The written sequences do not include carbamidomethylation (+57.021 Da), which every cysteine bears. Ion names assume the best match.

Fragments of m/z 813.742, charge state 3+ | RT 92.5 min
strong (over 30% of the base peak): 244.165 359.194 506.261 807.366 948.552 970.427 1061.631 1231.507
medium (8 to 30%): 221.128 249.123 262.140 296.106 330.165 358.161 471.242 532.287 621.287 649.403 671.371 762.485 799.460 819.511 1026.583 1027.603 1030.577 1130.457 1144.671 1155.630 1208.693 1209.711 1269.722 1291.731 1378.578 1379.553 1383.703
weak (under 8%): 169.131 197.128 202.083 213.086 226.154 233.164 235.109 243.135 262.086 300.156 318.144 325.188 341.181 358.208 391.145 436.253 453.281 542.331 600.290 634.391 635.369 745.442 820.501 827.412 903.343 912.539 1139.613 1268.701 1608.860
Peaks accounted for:
169.131 internal-PV-CO
197.128 internal-PV
213.086 internal-PD
221.128 internal-FT-CO
226.154 b2
243.135 internal-EI
249.123 internal-FT
262.086 internal-TC
262.140 y2
300.156 internal-LGE
325.188 internal-PLN
341.181 y3-H2O
359.194 y3
436.253 b4-NH3
453.281 b4
506.261 y4
621.287 y5
634.391 internal-PLNPVL
649.403 b6
762.485 b7
807.366 y6
819.511 b8
948.552 b9
970.427 y7
1061.631 b10
1130.457 y8
1208.693 b11
1231.507 y9
1291.731 b12-H2O
1378.578 y10
Peptide call: KPLNPVLGEIFTCYWDFPDK
Match confidence: 99%
Not ruled out: nothing close
Formula: C116H167N25O31S; Matched intensity: 63%; Protein's organism: Sordaria macrospora; Precursor neutral mass: 2438.204 Da; Order not fixed by the main ion series: K1-P2, L3-N4, P5-V6, D19-K20

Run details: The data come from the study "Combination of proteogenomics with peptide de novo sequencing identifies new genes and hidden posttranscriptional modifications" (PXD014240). Taxon: Sordaria macrospora. Sample conditions: strain: R19027 (wild type); genotype: wild type; genome: PRJNA391581; material: mycelium; time: 7 days; medium: BMM liquid medium; method: trypsin digestion, pH 8. The peptides result from digestion with trypsin.